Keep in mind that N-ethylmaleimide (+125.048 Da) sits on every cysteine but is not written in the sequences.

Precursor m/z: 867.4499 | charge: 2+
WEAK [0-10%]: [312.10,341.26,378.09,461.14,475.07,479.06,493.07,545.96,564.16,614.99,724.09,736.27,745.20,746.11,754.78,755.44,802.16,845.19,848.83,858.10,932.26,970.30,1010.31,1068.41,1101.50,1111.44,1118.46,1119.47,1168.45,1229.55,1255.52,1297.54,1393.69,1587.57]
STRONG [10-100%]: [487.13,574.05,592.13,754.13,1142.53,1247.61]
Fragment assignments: y4 487.13, y5 +Q 614.99, y6 +M 746.11, y7 +V 845.19, y8 +S 932.26, y10 +PL 1142.53, y11 +L 1255.52, b3 +YVD 378.09, b4 +T 479.06, b5 +L 592.13, b7 +PL 802.16, b11 1247.61, b14 +PGW 1587.57, b4-18 461.14, b5-18 574.05, b9-18 970.30, b10-18 1101.50, b11-18 1229.55, a5 564.16
Call: YVDTLPLSVMQPGWK, probability 99%
Elemental formula: C81H124N18O22S | Calculated monoisotopic mass: 1732.8858 Da | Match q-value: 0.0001 | Observed mass: 1732.885 Da

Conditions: Cleavage enzyme: trypsin. For these measurements the instrument was Orbitrap Fusion Lumos and fragmentation was done by CID. Expect fragment mass errors of up to 0.5 m/z.